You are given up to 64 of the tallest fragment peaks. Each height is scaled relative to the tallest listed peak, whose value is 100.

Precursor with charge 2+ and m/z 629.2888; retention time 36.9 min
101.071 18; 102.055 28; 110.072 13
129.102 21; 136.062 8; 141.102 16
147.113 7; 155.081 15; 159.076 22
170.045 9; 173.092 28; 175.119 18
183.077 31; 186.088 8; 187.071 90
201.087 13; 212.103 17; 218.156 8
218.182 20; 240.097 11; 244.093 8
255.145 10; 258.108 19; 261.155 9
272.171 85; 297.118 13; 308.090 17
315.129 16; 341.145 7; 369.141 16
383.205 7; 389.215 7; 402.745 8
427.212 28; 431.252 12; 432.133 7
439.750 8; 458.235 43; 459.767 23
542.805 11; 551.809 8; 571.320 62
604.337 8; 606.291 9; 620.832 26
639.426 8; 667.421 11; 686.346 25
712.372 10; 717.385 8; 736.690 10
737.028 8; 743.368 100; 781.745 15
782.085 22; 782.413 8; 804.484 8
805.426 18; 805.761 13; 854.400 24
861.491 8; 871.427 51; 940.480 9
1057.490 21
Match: EAGEQGDIE[Carbamidomethyl]PR
How sure: high, 90%
Could also be: none close
Modified residues: carbamidomethylation on E9 | Chemical formula: C50H80N16O22 | Intensity explained: 62% | Cleavages seen: 9 of 10 | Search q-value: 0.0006 | Protein: Ras GTPase-activating protein-binding protein 1 (G3BP1, Q13283) | Protein positions: 321-331 | Species: Homo sapiens | Order taken from the database: E1-A2
Fragment matches:
175.119 y1
272.171 y2
458.235 y3
571.320 y4
686.346 y5
743.368 y6
871.427 y7
1057.490 y9
201.087 b2
258.108 b3
255.145 y2-NH3
854.400 y7-NH3
427.212 y7-H2O(2+)
183.077 b2-H2O
240.097 b3-H2O
369.141 b4-H2O
102.055 a1
173.092 a2
159.076 GE-CO internal
186.088 QG internal
187.071 GE internal
297.118 GEQ-H2O internal
315.129 GEQ internal
101.071 immonium Q

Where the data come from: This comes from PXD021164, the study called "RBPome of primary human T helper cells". Species: Homo sapiens. Cleavage enzyme: trypsin. Recorded with HCD fragmentation (instrument: Q Exactive HF).